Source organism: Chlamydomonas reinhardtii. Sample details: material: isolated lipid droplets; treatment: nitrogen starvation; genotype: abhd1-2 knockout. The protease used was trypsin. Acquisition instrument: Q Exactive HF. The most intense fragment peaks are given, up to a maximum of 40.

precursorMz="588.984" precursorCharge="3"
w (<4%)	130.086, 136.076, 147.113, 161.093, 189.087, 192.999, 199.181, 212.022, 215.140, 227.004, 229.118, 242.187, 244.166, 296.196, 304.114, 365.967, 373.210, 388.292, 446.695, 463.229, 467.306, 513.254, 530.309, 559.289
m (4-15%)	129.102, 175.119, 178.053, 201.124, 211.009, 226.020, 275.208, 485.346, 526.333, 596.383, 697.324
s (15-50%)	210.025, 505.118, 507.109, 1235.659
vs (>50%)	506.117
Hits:
- TSDLIDYDTKQPIKK, 99%
Modified residues: none; Elemental formula: C78H129N19O27; Cleavages seen: 7 of 14; From protein: Pyruvate kinase (CHLRE_05g234700v5, A0A2K3DST4); Measured neutral mass: 1763.930 Da; Order taken from the database: T1-S2, D6-Q11
Explained peaks: {"y10": 1235.659, "y1-H2O": 129.102, "y4": 485.346, "y5-NH3": 596.383, "y2": 275.208, "imm Y": 136.076, "a2": 161.093, "y1": 147.113, "y3": 388.292, "b3": 304.114, "y1-NH3": 130.086, "b2": 189.087}